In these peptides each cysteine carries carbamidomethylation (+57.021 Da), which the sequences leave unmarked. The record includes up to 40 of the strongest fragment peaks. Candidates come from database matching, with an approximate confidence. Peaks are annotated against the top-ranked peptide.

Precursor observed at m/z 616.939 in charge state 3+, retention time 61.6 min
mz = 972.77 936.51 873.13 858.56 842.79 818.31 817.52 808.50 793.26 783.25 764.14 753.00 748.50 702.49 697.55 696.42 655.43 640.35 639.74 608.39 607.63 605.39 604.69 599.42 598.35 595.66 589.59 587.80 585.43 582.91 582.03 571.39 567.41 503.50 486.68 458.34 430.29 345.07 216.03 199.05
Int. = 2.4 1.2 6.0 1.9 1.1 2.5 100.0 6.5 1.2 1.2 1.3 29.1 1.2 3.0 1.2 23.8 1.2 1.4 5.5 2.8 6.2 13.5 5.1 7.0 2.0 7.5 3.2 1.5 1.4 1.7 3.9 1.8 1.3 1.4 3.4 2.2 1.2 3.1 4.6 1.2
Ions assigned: b2 = 216.03; b3 = 345.07; b4 = 458.34; y11++ = 639.74; y12++ = 696.42; y13++ = 753.00; y14-H2O++ = 808.50; y14++ = 817.52
Candidate peptides:
* SQEILNVEGMSCGHCK [90%]
Calculated monoisotopic mass: 1847.7964 Da; Measured neutral mass: 1847.795 Da

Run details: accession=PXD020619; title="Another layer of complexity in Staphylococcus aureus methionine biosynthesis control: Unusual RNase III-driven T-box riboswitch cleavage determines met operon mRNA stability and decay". The sample comes from Staphylococcus aureus subsp. aureus str. Newman. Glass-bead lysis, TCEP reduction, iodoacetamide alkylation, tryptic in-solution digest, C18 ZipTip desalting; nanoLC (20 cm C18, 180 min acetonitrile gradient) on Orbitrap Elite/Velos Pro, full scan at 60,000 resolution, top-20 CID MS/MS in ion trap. Digestion: trypsin. The spectra were recorded with CID fragmentation. The fragment scans are low resolution (about ±0.5 m/z).